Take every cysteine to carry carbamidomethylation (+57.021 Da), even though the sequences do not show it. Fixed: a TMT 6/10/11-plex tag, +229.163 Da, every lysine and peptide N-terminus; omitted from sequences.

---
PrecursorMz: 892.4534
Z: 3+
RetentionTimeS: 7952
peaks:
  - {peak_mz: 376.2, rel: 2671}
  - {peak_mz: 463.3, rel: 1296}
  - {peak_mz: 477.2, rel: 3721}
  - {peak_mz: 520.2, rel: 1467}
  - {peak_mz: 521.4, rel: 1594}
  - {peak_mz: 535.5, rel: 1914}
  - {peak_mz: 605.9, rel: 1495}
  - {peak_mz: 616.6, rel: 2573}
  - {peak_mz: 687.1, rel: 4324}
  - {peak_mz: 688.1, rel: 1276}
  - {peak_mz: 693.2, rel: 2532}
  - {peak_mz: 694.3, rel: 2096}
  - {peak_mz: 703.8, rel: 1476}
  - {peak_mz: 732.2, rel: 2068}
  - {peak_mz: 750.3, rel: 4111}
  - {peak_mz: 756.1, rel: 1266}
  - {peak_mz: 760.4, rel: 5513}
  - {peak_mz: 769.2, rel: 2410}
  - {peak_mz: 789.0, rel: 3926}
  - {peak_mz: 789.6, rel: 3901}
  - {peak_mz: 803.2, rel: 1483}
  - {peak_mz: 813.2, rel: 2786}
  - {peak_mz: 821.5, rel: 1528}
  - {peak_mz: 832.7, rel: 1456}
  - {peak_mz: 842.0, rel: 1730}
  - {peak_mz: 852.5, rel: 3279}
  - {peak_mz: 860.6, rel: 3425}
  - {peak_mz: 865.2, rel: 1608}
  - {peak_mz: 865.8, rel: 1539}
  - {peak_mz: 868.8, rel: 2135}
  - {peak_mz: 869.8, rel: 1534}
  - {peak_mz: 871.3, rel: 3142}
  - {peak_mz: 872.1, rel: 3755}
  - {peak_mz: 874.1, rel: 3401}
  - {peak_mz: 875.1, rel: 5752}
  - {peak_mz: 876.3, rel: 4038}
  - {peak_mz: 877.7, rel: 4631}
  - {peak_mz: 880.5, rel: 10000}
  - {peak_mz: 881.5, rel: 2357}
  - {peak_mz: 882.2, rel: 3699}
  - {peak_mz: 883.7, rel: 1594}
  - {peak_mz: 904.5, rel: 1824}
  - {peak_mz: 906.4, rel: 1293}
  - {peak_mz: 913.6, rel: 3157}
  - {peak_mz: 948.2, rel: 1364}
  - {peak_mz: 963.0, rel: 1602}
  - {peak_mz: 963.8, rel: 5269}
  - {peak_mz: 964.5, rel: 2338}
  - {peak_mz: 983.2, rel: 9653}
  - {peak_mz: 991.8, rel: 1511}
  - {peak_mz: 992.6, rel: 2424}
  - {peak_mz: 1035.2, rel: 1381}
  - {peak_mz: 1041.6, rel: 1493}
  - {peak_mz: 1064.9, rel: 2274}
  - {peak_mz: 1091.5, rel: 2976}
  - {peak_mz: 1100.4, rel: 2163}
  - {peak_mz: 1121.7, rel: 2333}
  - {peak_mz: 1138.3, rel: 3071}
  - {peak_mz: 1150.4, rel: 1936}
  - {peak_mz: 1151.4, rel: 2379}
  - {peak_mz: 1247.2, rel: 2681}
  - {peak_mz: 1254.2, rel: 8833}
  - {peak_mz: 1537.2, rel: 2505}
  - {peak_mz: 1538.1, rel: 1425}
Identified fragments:
- 376.2: y1
- 477.2: y2
- 687.1: b4
- 688.1: b4 13C
- 693.2: y4
- 703.8: b11-H2O++
- 732.2: y5-H2O
- 750.3: y5
- 760.4: b12-H2O++
- 769.2: b12++
- 813.2: b13++
- 877.7: b14++
- 882.2: y15++
- 963.8: b16++
- 983.2: b17-H2O++
- 991.8: b17++
- 1035.2: b18++
- 1100.4: b19++
- 1138.3: y9
- 1150.4: b20++
Plausible peptides:
- ISWAPESSYSSISEATGSETK 90%
Elemental formula: C111[13C]8H185N25[15N]2O42 | Calculated monoisotopic mass: 2674.3380 Da | Mass error: +0.2 ppm | Share of listed intensity explained: 36% | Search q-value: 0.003 | Residues the ladder does not order: I1-A4, P5-E6, S7-I12, A15-T16

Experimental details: The study covers Homo sapiens and Mus musculus. Urea lysis, reduction/alkylation, methanol-chloroform precipitation, LysC/trypsin digestion, TMT10-plex labelling, basic-pH reversed-phase fractionation (12 fractions), nanoLC C18 with SPS-MS3 on an Orbitrap Fusion. Peptides were produced with trypsin as the protease. Precursors were fragmented using CID. Fragment m/z values are accurate only to about 0.5.